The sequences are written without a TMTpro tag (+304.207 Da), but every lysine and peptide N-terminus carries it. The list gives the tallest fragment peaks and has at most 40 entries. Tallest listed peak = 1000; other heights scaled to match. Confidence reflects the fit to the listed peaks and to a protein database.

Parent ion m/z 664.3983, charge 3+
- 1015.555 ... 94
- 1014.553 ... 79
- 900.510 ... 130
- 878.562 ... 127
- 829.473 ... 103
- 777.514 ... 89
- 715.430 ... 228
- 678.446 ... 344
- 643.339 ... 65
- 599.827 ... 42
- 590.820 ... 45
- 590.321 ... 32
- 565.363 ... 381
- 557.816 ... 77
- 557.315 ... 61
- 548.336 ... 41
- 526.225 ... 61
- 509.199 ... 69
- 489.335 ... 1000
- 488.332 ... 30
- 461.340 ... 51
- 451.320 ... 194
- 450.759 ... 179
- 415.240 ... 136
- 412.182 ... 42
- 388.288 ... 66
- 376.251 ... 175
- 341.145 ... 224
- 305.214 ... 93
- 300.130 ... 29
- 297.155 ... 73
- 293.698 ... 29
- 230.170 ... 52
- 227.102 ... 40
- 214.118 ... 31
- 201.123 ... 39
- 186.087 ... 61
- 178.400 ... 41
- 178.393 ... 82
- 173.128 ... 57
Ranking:
  AIPENANVTVLNK | almost certain, 99%
Mods: only the fixed ones
Elemental formula: C76[13C]14H153N19[15N]4O26
Monoisotopic mass: 1990.1708 Da
Precursor mass error: +1.1 ppm
Explained intensity: 77%
Bond coverage: 11 of 12
Cleavage: one end was not made by the enzyme
Residues the ladder does not order: P3-E4
Peak identities:
- 1015.555 ... 94 = b7+i
- 1014.553 ... 79 = b7
- 900.510 ... 130 = b6
- 878.562 ... 127 = y5
- 829.473 ... 103 = b5
- 777.514 ... 89 = y4
- 715.430 ... 228 = b4
- 678.446 ... 344 = y3
- 643.339 ... 65 = unassigned
- 599.827 ... 42 = unassigned
- 590.820 ... 45 = unassigned
- 590.321 ... 32 = unassigned
- 565.363 ... 381 = y2
- 557.816 ... 77 = unassigned
- 557.315 ... 61 = unassigned
- 548.336 ... 41 = y2-NH3
- 526.225 ... 61 = internal-PENAN
- 509.199 ... 69 = unassigned
- 489.335 ... 1000 = b2
- 488.332 ... 30 = unassigned
- 461.340 ... 51 = a2
- 451.320 ... 194 = y1
- 450.759 ... 179 = unassigned
- 415.240 ... 136 = unassigned
- 412.182 ... 42 = internal-PENA
- 388.288 ... 66 = unassigned
- 376.251 ... 175 = b1
- 341.145 ... 224 = internal-PEN
- 305.214 ... 93 = whole tag
- 300.130 ... 29 = internal-NAN
- 297.155 ... 73 = unassigned
- 293.698 ... 29 = unassigned
- 230.170 ... 52 = unassigned
- 227.102 ... 40 = internal-PE
- 214.118 ... 31 = internal-NV
- 201.123 ... 39 = internal-VT
- 186.087 ... 61 = internal-NA
- 178.400 ... 41 = unassigned
- 178.393 ... 82 = unassigned
- 173.128 ... 57 = internal-VT-CO

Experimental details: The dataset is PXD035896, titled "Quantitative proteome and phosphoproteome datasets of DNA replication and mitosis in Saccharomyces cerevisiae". The biological source of the sample is Saccharomyces cerevisiae. Experimental condition: strain: W303; material: cells; genotype: wild type; medium: YEPD (yeast extract, peptone, glucose); method: TMT isobaric labelling. The proteins underwent trypsin digestion. The method of fragmentation was HCD.